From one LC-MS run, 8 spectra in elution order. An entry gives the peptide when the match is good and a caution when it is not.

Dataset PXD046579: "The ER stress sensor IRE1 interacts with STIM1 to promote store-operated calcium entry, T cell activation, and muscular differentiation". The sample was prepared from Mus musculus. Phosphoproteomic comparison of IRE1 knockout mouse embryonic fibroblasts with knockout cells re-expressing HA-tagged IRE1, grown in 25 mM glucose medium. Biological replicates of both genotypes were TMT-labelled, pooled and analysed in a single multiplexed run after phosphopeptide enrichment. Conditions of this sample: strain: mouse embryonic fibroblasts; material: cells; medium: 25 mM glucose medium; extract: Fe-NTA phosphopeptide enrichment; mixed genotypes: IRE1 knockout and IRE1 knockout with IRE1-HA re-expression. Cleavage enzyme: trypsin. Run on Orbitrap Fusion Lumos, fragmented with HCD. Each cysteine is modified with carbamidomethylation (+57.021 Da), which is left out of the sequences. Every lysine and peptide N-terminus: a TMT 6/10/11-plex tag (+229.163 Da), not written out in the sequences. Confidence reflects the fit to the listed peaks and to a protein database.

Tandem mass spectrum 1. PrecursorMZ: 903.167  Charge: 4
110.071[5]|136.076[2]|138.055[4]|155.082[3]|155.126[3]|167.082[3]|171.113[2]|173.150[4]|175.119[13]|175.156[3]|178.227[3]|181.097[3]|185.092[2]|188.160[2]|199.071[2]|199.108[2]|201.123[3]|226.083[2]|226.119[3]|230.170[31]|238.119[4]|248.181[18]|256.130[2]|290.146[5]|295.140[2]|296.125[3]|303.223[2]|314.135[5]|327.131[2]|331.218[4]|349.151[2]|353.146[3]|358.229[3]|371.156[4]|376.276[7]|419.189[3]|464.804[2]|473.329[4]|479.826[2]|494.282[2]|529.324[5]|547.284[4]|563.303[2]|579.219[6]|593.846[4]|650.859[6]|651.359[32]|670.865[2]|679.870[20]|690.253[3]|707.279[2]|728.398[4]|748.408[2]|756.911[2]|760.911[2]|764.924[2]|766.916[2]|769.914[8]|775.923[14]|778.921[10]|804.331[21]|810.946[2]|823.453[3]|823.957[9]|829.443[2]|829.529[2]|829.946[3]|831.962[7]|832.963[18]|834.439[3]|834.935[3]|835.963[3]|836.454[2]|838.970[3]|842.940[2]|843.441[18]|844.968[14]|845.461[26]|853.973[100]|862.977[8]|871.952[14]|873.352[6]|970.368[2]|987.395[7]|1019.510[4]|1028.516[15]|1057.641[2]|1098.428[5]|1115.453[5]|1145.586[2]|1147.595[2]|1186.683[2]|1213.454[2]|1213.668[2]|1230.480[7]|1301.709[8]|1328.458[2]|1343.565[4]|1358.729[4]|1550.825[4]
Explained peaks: 175.119 [y1 +R], 290.146 [y2 +D], 419.189 [y3 +E], 579.219 [y4 +C], 707.279 [y5 +Q], 804.331 [y6 +P], 1328.458 [y10], 358.229 [b1 +Q], 829.529 [b3 +NK], 464.804 [b4^2 +V], 1057.641 [b5 +E], 529.324 [b5^2], 1186.683 [b6 +E], 593.846 [b6^2], 1301.709 [b7 +D], 651.359 [b7^2], 1358.729 [b8 +G], 679.870 [b8^2], 728.398 [b9^2 +P], 778.921 [b10^2 +T], 843.441 [b11^2 +E], 871.952 [b12^2 +G], 1028.516 [b15^2 +PTD], 690.253 [y5-17], 873.352 [y7-98], 987.395 [y8-98], 1115.453 [y9-98], 1230.480 [y10-98], 1343.565 [y11-98], 670.865 [b8-18^2], 769.914 [b10-18^2], 834.439 [b11-18^2], 834.935 [b11-17^2], 1019.510 [b15-18^2], 238.119 [int GPT-18], 256.130 [int GPT], 296.125 [int PTD-18], 314.135 [int PTD], 371.156 [int DGPT], 230.170 [tag ion]
Assignment: QNKVEEDGPTEGPTDILDQNS[+79.9663]PQCEDR - near certain, 99%
Mods: phosphorylation on S21
Calculated mass: 3608.6344 Da
Matched intensity: 45%
Source protein: Leucine-rich repeat flightless-interacting protein 1 (Lrrfip1, Q3UZ39)
Observed mass: 3608.639 Da

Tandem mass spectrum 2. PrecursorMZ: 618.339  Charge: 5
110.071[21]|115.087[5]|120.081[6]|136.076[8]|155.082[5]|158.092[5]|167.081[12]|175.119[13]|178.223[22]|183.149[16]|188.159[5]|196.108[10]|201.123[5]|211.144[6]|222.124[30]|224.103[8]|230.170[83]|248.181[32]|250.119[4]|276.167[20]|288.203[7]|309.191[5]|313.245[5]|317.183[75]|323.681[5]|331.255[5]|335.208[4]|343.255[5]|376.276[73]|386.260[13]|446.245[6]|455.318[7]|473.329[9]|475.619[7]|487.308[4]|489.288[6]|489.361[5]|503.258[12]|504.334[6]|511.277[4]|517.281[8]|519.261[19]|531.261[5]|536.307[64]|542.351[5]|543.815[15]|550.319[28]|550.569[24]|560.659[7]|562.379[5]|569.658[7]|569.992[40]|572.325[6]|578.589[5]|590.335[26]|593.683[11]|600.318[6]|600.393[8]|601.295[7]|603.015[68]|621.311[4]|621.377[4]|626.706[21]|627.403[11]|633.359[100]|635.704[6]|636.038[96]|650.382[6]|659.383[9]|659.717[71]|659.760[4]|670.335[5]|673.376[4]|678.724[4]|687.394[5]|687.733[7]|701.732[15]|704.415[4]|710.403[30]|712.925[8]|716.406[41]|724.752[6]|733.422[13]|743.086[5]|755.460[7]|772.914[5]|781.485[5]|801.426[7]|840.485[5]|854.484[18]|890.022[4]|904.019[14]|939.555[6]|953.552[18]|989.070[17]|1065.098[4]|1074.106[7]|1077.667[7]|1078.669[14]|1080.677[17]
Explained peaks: 376.276 [y1 +K], 536.307 [y2 +C], 633.359 [y3 +P], 317.183 [y3^2], 323.681 [b3^2 +MER], 712.925 [b9^2], 475.619 [b9^3], 854.484 [b12^2 +PGE], 569.992 [b12^3], 904.019 [b13^2 +V], 603.015 [b13^3], 953.552 [b14^2 +V], 636.038 [b14^3], 989.070 [b15^2 +A], 659.717 [b15^3], 704.415 [b9-17^2], 1074.106 [b17-98^2], 155.082 [int PG], 183.149 [int PL-28], 211.144 [int PL], 455.318 [int KP], 230.170 [tag ion]
Assignment: MERPGPGIKPGEVVATS[+79.9663]PLPCK - likely, 75% / MERPGPGIKPGEVVAT[+79.9663]SPLPCK - long shot, 15%
These differ only in where the modification sits.
Source protein: Inositol-3-phosphate synthase 1 (Isyna1, Q9JHU9)
Observed mass: 3086.659 Da

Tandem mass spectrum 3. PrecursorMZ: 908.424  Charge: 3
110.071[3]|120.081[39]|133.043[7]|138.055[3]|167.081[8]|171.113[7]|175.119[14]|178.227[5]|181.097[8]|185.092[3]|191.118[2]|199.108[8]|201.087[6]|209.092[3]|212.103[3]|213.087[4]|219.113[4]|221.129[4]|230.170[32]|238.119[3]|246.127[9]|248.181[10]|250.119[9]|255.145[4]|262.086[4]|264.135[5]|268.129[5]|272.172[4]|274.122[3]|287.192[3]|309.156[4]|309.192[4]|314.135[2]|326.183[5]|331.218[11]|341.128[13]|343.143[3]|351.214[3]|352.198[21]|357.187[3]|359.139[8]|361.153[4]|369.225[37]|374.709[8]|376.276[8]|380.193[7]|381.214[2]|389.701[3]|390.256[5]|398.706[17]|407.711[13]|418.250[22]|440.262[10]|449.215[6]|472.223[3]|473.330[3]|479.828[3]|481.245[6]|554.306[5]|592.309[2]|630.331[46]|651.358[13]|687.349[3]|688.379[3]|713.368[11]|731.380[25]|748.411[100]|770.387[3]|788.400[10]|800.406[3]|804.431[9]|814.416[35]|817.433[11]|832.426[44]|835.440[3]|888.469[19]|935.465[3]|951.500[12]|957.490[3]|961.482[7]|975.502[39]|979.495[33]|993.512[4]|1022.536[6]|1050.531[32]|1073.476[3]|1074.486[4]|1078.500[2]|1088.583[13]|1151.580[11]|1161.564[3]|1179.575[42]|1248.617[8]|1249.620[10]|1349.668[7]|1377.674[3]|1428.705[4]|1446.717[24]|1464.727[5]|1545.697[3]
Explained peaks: 175.119 [y1 +R], 272.172 [y2 +P], 369.225 [y3 +P], 440.262 [y4 +A], 554.306 [y5 +N], 651.358 [y6 +P], 326.183 [y6^2], 748.411 [y7 +P], 374.709 [y7^2], 1073.476 [y10 +SAS[+79.9663]], 331.218 [b1 +T], 418.250 [b2 +S], 630.331 [b4 +PD], 731.380 [b5 +T], 832.426 [b6 +T], 979.495 [b7 +F], 1050.531 [b8 +A], 1179.575 [b9 +E], 1377.674 [b11 +PT], 255.145 [y2-17], 351.214 [y3-18], 352.198 [y3-17], 817.433 [y8-98], 888.469 [y9-98], 975.502 [y10-98], 1088.583 [y11-98], 1248.617 [y12-98], 1349.668 [y13-98], 1446.717 [y14-98], 713.368 [b5-18], 814.416 [b6-18], 961.482 [b7-18], 1161.564 [b9-18], 390.256 [a2], 804.431 [a6], 951.500 [a7], 1022.536 [a8], 1151.580 [a9], 167.081 [int SP-18], 171.113 [int PT-28], 181.097 [int PT-18], 185.092 [int SP], 191.118 [int FA-28], 199.108 [int PT], 201.087 [int AE], 212.103 [int PN], 213.087 [int PD], 219.113 [int FA], 246.127 [int CL-28], 262.086 [int TC], 274.122 [int CL], 309.156 [int PPN], 314.135 [int PDT], 341.128 [int PTC-18], 343.143 [int CLS-18], 359.139 [int PTC], 361.153 [int CLS], 380.193 [int PPNA], 472.223 [int PTCL], 120.081 [Imm-F], 133.043 [Imm-C(cam)], 230.170 [tag ion], 1249.620 [y12-98+i]
Assignment: TSPDTTFAEPTCLSAS[+79.9663]PPNAPPR - very likely, 95%
Mods: phosphorylation on S16
Calculated mass: 2722.2513 Da
Matched intensity: 84%
Source protein: Rho GTPase-activating protein 10 (Arhgap10, Q6Y5D8)
Observed mass: 2722.250 Da

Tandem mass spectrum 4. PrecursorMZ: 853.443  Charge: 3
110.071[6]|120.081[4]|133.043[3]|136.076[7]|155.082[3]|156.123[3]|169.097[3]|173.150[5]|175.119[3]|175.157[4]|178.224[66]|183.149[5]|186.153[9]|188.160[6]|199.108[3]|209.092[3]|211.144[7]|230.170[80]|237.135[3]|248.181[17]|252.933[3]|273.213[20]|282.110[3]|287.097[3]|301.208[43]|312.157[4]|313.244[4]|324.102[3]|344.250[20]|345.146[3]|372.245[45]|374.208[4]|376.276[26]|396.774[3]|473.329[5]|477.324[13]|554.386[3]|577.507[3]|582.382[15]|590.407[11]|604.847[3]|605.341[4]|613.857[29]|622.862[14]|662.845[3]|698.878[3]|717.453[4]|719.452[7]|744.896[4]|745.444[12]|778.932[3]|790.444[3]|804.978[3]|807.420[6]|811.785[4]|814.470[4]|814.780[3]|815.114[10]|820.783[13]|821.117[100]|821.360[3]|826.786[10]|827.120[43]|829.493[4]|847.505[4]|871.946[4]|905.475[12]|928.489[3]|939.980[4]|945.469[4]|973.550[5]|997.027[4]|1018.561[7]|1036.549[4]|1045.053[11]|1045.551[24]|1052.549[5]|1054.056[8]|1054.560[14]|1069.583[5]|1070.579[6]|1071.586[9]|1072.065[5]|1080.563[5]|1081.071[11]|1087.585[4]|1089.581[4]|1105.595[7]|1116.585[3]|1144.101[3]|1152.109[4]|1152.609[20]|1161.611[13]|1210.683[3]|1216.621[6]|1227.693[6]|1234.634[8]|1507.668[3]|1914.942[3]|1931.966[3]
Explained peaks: 376.276 [y1 +K], 477.324 [y2 +T], 590.407 [y3 +L], 719.452 [y4 +E], 847.505 [y5 +Q], 662.845 [y9^2], 301.208 [b1 +A], 372.245 [b2 +A], 582.382 [b4 +PL], 745.444 [b5 +Y], 905.475 [b6 +C], 1018.561 [b7 +L], 1105.595 [b8 +S], 1234.634 [b9 +E], 829.493 [y5-18], 973.550 [y7-98], 613.857 [y9-98^2], 939.980 [y14-98^2], 1045.053 [y16-98^2], 1080.563 [y17-98^2], 1087.585 [b8-18], 1216.621 [b9-18], 807.420 [b13-98^2], 273.213 [a1], 344.250 [a2], 554.386 [a4], 717.453 [a5], 820.783 [parent-98^3], 374.208 [int PLY], 133.043 [Imm-C(cam)], 136.076 [Imm-Y], 230.170 [tag ion], 1045.551 [y16-98^2+i], 1081.071 [y17-98^2+i]
Assignment: AAPLYCLSEPRGS[+79.9663]QELTK - near certain, 99%
Mods: phosphorylation on S13
Calculated mass: 2557.3017 Da
Matched intensity: 47%
Source protein: Junctional cadherin 5-associated protein (Jcad, Q5DTX6)
Observed mass: 2557.307 Da

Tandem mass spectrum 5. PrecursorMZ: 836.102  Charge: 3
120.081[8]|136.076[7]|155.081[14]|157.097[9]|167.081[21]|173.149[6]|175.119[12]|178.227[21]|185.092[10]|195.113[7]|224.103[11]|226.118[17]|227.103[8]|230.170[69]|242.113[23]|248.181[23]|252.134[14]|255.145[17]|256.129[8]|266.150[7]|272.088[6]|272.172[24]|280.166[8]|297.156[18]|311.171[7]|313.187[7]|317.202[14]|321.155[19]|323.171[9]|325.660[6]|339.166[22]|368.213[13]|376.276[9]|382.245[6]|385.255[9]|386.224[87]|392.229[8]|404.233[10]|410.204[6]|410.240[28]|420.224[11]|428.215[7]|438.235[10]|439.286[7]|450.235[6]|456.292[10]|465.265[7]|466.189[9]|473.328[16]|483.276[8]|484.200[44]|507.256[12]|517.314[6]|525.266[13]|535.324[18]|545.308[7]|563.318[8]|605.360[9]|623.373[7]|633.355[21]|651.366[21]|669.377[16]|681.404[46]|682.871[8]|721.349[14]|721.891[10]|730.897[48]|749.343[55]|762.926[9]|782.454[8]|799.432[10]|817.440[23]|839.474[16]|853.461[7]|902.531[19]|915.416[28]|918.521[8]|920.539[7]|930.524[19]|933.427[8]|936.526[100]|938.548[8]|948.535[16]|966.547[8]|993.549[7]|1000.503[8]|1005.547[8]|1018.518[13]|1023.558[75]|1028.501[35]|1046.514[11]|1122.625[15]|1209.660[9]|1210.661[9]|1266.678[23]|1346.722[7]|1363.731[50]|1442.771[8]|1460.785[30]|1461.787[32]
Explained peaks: 175.119 [y1 +R], 272.172 [y2 +P], 385.255 [y3 +L], 456.292 [y4 +A], 681.404 [y6 +PQ], 782.454 [y7 +T], 839.474 [y8 +G], 936.526 [y9 +P], 1023.558 [y10 +S], 1122.625 [y11 +V], 1209.660 [y12 +S], 1266.678 [y13 +G], 1363.731 [y14 +P], 1460.785 [y15 +P], 730.897 [y15^2], 317.202 [b1 +S], 484.200 [b2 +S[+79.9663]], 749.343 [b5 +PPA], 933.427 [b7 +PS], 1046.514 [b8 +L], 255.145 [y2-17], 918.521 [y9-18], 1005.547 [y10-18], 1442.771 [y15-18], 721.891 [y15-18^2], 386.224 [b2-98], 466.189 [b2-18], 483.276 [b3-98], 651.366 [b5-98], 915.416 [b7-18], 948.535 [b8-98], 1028.501 [b8-18], 721.349 [a5], 1018.518 [a8], 155.081 [int PG], 157.097 [int PS-28], 167.081 [int PS-18], 185.092 [int PS], 195.113 [int PP], 224.103 [int PGS-18], 226.118 [int PQ], 242.113 [int PGS], 252.134 [int PPG], 256.129 [int APS], 266.150 [int PPA], 297.156 [int PQA], 313.187 [int QAL], 339.166 [int PPGS], 410.240 [int PQAL], 428.215 [int PGSVS], 438.235 [int PPGSV], 450.235 [int PPAPS], 525.266 [int PPGSVS], 563.318 [int PPAPSL], 230.170 [tag ion], 1210.661 [y12+i], 1461.787 [y15+i]
Assignment: SS[+79.9663]PPAPSLPPGSVSPGTPQALPR - near certain, 99%
Mods: phosphorylation on S2
Calculated mass: 2505.2831 Da
Matched intensity: 73%
Source protein: SH3 domain-binding protein 1 (Sh3bp1, P55194)
Observed mass: 2505.284 Da

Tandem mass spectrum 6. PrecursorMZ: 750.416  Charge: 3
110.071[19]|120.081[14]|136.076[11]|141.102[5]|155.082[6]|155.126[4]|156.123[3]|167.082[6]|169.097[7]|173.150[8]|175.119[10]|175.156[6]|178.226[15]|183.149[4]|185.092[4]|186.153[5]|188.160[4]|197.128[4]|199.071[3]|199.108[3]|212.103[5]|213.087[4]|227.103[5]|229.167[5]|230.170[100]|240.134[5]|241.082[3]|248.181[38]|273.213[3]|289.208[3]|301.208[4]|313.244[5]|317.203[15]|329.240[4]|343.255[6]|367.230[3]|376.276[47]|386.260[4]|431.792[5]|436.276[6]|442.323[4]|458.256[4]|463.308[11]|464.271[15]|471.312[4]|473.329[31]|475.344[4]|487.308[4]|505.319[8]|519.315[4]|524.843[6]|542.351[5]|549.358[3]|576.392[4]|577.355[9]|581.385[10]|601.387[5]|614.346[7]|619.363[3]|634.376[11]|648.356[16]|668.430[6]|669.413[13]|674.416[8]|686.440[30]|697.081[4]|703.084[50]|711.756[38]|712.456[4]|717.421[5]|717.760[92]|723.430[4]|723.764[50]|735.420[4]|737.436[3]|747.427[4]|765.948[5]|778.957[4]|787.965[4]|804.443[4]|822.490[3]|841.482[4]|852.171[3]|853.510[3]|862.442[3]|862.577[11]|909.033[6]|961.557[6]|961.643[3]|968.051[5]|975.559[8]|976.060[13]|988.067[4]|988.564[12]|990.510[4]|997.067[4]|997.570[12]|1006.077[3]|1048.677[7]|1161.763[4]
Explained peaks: 376.276 [y1 +K], 505.319 [y2 +E], 862.577 [y3 +K], 431.792 [y3^2], 961.643 [y4 +V], 1048.677 [y5 +S], 524.843 [y5^2], 1161.763 [y6 +L], 581.385 [y6^2], 674.416 [y8^2 +GE], 317.203 [b1 +S], 464.271 [b2 +F], 577.355 [b3 +L], 634.376 [b4 +G], 735.420 [b5 +T], 487.308 [y2-18], 787.965 [y11-98^2], 804.443 [b6-98], 990.510 [b8-98], 289.208 [a1], 436.276 [a2], 549.358 [a3], 717.760 [parent-98^3], 120.081 [Imm-F], 230.170 [tag ion]
Assignment: SFLGTS[+79.9663]GELSVKEK - very likely, 85% / SFLGT[+79.9663]SGELSVKEK - long shot, 15%
These differ only in where the modification sits.
Mods: phosphorylation on S6
Calculated mass: 2248.2325 Da
Matched intensity: 39%
Source protein: Inactive tyrosine-protein kinase PEAK1 (Peak1, Q69Z38)
Observed mass: 2248.226 Da

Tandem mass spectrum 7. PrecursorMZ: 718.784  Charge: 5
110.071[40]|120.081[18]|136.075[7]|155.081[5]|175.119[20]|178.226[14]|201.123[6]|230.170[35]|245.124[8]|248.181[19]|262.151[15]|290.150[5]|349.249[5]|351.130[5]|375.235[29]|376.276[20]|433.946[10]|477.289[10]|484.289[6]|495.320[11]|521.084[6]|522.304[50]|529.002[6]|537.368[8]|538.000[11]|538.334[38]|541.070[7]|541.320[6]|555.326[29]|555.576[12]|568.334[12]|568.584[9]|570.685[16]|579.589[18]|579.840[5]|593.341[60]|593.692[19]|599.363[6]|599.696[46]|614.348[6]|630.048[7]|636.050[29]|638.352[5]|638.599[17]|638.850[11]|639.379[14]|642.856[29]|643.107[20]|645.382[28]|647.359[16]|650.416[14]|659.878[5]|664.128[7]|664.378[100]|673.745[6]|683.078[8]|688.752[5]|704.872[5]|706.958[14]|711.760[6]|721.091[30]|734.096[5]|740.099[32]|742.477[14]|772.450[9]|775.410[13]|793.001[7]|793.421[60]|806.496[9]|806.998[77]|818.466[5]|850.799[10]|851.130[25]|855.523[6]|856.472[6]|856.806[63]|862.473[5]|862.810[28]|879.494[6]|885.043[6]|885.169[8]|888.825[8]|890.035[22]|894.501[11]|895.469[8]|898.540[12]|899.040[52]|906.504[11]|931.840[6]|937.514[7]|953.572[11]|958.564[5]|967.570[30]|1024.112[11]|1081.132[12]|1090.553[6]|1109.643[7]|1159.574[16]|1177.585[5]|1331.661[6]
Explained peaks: 175.119 [y1 +R], 262.151 [y2 +S], 375.235 [y3 +L], 522.304 [y4 +F], 593.341 [y5 +A], 664.378 [y6 +A], 793.421 [y7 +E], 906.504 [y8 +L], 537.368 [b3^2 +KEK], 650.416 [b5^2 +PE], 433.946 [b5^3], 706.958 [b6^2 +L], 742.477 [b7^2 +A], 495.320 [b7^3], 806.998 [b8^2 +E], 538.334 [b8^3], 855.523 [b9^2 +P], 570.685 [b9^3], 899.040 [b10^2 +S], 599.696 [b10^3], 967.570 [b11^2 +H], 645.382 [b11^3], 1024.112 [b12^2 +L], 683.078 [b12^3], 1081.132 [b13^2 +N], 721.091 [b13^3], 1109.643 [b14^2 +G], 740.099 [b14^3], 772.450 [b15^3 +P], 895.469 [b18^3 +SS[+79.9663]D], 245.124 [y2-17], 775.410 [y7-18], 1090.553 [y10-98], 1177.585 [y11-98], 1331.661 [y13-98], 890.035 [b10-18^2], 958.564 [b11-18^2], 155.081 [int GP], 201.123 [int LS], 290.150 [int AAF], 110.071 [Imm-H], 120.081 [Imm-F], 230.170 [tag ion]
Assignment: KEKPELAEPSHLNGPSS[+79.9663]DLEAAFLSR - likely, 80% / KEKPELAEPSHLNGPS[+79.9663]SDLEAAFLSR - long shot, 20%
These differ only in where the modification sits.
Source protein: Serine/threonine-protein kinase WNK1 (Wnk1, P83741)
Observed mass: 3588.884 Da

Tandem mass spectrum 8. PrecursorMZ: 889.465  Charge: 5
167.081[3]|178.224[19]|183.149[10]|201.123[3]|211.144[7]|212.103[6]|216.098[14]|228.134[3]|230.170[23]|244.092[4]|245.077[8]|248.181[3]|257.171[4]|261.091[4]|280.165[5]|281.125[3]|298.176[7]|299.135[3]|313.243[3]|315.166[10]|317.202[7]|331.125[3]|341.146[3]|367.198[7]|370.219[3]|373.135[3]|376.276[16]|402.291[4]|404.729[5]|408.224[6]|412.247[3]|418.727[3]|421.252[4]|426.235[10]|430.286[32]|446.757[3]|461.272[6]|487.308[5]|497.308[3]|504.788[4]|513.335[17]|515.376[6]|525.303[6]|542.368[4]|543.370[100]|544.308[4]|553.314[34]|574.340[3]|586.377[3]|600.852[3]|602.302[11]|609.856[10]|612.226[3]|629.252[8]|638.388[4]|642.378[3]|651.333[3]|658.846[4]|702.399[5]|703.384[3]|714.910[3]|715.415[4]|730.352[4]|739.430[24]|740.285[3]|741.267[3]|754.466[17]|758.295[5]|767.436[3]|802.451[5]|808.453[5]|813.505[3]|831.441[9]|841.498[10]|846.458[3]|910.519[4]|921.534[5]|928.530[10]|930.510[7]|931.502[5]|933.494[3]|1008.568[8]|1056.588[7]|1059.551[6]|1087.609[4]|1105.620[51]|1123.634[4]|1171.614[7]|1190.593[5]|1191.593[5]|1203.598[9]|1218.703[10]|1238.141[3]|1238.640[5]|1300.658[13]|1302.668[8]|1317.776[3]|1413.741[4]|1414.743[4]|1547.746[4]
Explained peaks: 376.276 [y1 +K], 513.335 [y2 +H], 257.171 [y2^2], 642.378 [y3 +E], 739.430 [y4 +P], 370.219 [y4^2], 1203.598 [y8], 602.302 [y8^2], 658.846 [y9^2 +L], 317.202 [b1 +S], 430.286 [b2 +L], 543.370 [b3 +L], 754.466 [b5 +PN], 841.498 [b6 +S], 928.530 [b7 +S], 1056.588 [b8 +Q], 1171.614 [b9 +D], 1300.658 [b10 +E], 1413.741 [b11 +L], 1238.141 [b18^2], 808.453 [y5-98], 404.729 [y5-98^2], 921.534 [y6-98], 461.272 [y6-98^2], 1008.568 [y7-98], 504.788 [y7-98^2], 1105.620 [y8-98], 553.314 [y8-98^2], 1218.703 [y9-98], 609.856 [y9-98^2], 1317.776 [y10-98], 910.519 [b7-18], 402.291 [a2], 515.376 [a3], 813.505 [a6], 183.149 [int LP-28], 201.123 [int LS], 211.144 [int LP], 212.103 [int PN], 216.098 [int SQ], 228.134 [int QV], 244.092 [int QD], 245.077 [int DE], 261.091 [int ME], 280.165 [int PLS-18], 281.125 [int PNS-18], 298.176 [int PLS], 299.135 [int PNS], 315.166 [int SQV], 331.125 [int SQD], 373.135 [int QDE], 426.235 [int QPLS], 487.308 [int EK], 525.303 [int PLSQV], 574.340 [int EKS], 586.377 [int VEK], 629.252 [int PNSSQD], 638.388 [int PLSQVL], 702.399 [int KSEQ], 703.384 [int EKSE], 715.415 [int EVEK], 230.170 [tag ion], 1238.640 [b18^2+i], 1414.743 [b11+i]
Assignment: SLLPNSSQDELMEVEKSEQPLSQVLPSLS[+79.9663]PEHK - near certain, 99%
Mods: phosphorylation on S29
Calculated mass: 4442.2900 Da
Matched intensity: 79%
Source protein: Serine/arginine repetitive matrix protein 2 (Srrm2, Q8BTI8)
Observed mass: 4442.289 Da